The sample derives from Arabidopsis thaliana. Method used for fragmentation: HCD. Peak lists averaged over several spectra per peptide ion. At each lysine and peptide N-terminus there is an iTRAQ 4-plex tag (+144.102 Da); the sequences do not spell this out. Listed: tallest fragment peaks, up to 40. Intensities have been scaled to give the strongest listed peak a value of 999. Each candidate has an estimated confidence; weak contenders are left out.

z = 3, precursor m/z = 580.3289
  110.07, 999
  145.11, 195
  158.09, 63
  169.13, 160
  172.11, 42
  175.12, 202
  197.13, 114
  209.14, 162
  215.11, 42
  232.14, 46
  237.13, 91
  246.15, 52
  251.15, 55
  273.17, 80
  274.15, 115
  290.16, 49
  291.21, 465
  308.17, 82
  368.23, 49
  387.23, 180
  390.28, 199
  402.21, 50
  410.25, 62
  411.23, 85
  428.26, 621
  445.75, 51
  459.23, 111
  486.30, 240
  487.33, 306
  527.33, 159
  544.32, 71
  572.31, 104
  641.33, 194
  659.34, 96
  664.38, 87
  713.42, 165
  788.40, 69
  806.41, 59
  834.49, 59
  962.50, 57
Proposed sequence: QEGLSFVGLHVPVGR 99%
Elemental formula: C76[13C]3H127N22[15N]O21
Monoisotopic mass: 1737.9648 Da
Cleavages seen: 13 of 14
Organism: Arabidopsis thaliana
Order taken from the database: P12-V13
Explained peaks:
  110.07, 999 imm H
  145.11, 195 intact tag
  158.09, 63 y1-NH3
  169.13, 160 VP-CO internal
  172.11, 42 unassigned
  175.12, 202 y1
  197.13, 114 VP internal
  209.14, 162 HV-CO internal
  215.11, 42 y2-NH3
  232.14, 46 y2
  237.13, 91 HV internal
  246.15, 52 unassigned
  251.15, 55 LH internal
  273.17, 80 b1
  274.15, 115 unassigned
  290.16, 49 unassigned
  291.21, 465 unassigned
  308.17, 82 GLH internal
  368.23, 49 unassigned
  387.23, 180 unassigned
  390.28, 199 unassigned
  402.21, 50 b2
  410.25, 62 y4-H2O
  411.23, 85 y4-NH3
  428.26, 621 y4
  445.75, 51 unassigned
  459.23, 111 b3
  486.30, 240 unassigned
  487.33, 306 unassigned
  527.33, 159 y5
  544.32, 71 a4
  572.31, 104 b4
  641.33, 194 b5-H2O
  659.34, 96 b5
  664.38, 87 y6
  713.42, 165 unassigned
  788.40, 69 b6-H2O
  806.41, 59 b6
  834.49, 59 y8
  962.50, 57 b8